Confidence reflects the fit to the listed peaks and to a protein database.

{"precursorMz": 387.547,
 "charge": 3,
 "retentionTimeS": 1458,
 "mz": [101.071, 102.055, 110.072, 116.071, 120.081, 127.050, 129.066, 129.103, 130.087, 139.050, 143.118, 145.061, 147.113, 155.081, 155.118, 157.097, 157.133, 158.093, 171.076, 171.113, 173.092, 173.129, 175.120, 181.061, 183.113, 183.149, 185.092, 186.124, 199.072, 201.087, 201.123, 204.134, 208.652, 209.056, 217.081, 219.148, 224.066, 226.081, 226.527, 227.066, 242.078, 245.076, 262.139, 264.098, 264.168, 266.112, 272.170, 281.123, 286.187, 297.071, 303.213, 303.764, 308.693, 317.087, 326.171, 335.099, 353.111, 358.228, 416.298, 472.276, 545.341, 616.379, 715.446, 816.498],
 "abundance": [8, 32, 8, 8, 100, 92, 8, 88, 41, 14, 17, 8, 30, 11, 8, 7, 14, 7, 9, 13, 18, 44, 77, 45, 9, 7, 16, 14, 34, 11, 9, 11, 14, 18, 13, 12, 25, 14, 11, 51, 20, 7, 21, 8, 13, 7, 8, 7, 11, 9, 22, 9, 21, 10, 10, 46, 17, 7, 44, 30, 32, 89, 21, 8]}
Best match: ENTTVAELKR
Reliability: almost certain, 99%
Modifications: none
Molecular formula: C48H85N15O18
Intensity explained: 32%
Bond coverage: 7 of 9
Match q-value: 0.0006
Organism: Drosophila melanogaster
Neutral mass: 1159.619 Da
Fragment annotation: 102.055 a1 | 158.093 y1-NH3 | 175.120 y1 | 208.652 y3²⁺ | 226.081 b2-H2O | 227.066 b2-NH3 | 264.168 y4-H2O²⁺ | 286.187 y2-NH3 | 303.213 y2 | 308.693 y5²⁺ | 358.228 y6²⁺ | 416.298 y3 | 545.341 y4 | 616.379 y5 | 715.446 y6 | 816.498 y7

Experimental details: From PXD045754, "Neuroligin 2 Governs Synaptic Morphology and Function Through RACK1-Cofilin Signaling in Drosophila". The specimen is from Drosophila melanogaster. Conditions of this sample: extract: affinity pull-down. Proteolysis was carried out with trypsin. The mass spectrometer used was Q Exactive, with HCD as the fragmentation method.